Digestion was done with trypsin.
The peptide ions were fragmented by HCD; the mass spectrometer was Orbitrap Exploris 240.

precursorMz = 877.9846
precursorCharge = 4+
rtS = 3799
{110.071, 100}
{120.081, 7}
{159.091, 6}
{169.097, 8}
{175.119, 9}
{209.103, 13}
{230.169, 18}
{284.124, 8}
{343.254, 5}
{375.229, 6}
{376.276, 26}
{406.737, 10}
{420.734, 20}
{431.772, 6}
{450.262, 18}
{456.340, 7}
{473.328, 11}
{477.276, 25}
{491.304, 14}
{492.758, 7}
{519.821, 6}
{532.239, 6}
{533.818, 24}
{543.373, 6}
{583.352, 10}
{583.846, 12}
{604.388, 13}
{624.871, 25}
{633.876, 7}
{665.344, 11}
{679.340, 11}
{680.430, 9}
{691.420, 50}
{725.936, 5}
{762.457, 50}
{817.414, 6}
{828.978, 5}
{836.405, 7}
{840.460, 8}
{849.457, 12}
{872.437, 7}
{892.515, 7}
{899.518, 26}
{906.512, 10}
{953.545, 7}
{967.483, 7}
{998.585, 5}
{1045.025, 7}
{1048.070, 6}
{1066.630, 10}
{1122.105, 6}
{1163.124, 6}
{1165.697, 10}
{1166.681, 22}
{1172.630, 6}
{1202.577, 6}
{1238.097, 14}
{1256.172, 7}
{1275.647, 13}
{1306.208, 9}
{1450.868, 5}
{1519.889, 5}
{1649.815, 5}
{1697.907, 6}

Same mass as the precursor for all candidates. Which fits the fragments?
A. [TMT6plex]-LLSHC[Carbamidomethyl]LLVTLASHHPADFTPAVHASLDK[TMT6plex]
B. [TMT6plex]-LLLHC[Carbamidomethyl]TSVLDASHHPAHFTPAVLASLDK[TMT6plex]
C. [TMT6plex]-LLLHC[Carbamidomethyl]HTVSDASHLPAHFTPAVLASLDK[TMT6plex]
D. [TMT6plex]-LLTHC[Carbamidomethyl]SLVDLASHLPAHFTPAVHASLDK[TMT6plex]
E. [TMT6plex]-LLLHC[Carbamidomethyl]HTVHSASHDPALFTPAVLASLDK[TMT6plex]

A
Matched b and y ion counts: 30 for A, 9 for B, 7 for C, 14 for D and 7 for E.

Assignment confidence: 99%
Fragment annotation: 110.071 H immonium, 691.420 y4, 762.457 y5, 376.276 y1, 899.518 y6, 624.871 b9-H2O++, 477.276 b6++, 533.818 b7++, 1166.681 y9, 420.734 b5++, 230.169 tag ion, 450.262 y6++, 491.304 y2, 604.388 y3, 209.103 int(HA), 583.846 y9++, 849.457 y14++, 906.512 b14++, 1066.630 b7, 1165.697 b8, 583.352 b8++, 680.430 b4, 169.097 int(PA), 284.124 int(PAD), 840.460 b5, 953.545 b6, 1256.172 b21++, 633.876 b9++, 456.340 b2, 120.081 F immonium, 1163.124 b19-H2O++, 532.239 int(PADFT), 1697.907 y14, 543.373 b3, 1048.070 b17++, 725.936 b11++, 998.585 y7, 1519.889 b12-H2O, 343.254 b1, 828.978 b13-H2O++, 1450.868 b11